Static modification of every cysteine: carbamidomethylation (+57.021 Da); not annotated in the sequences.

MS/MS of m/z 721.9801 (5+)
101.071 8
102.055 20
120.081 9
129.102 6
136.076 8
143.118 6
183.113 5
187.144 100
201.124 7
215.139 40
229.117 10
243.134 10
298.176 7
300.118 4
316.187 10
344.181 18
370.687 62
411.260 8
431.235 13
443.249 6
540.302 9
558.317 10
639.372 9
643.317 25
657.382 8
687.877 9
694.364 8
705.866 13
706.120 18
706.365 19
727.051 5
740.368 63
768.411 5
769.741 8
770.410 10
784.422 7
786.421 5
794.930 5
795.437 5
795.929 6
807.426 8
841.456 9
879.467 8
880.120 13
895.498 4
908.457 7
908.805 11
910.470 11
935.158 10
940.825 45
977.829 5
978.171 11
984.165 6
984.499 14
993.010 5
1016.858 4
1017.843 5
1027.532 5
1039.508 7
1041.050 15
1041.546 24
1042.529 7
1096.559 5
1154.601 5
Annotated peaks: b2+ 215.139, b3+ 316.187, b5+ 558.317, b6+ 657.382, b7+ 786.421, b3-H2O+ 298.176, b4-H2O+ 411.260, b5-H2O+ 540.302, b6-H2O+ 639.372, b7-H2O+ 768.411, b21-NH3++ 1154.601, a2+ 187.144, int PSD 300.118, int TLE 344.181, int TLEV 443.249, immonium Q 101.071, immonium E 102.055
Likeliest peptide: TITLEVEPSDTIENVKAKIQDKEGIPPDQQRL isolated at M+1 - long shot; alternatively TITLEVEPSDTIEN(deam)VKAKIQDKEGIPPDQQRL - long shot; alternatively TITLEVEPSDTIENVKAKIQ(deam)DKEGIPPDQQRL - long shot; alternatively TITLEVEPSDTIENVKAKIQDKEGIPPDQ(deam)QRL - long shot

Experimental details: The sample was sourced from Homo sapiens. Conditions of this sample: extract: diGly (K-epsilon-GG) ubiquitin remnant enrichment; method: triplex SILAC (light/medium/heavy), basic reversed-phase fractionation, Q Exactive; silac mix: light DMSO, medium lenalidomide 1 uM, heavy lenalidomide 10 uM; fraction: 5. MS/MS fragmentation: HCD.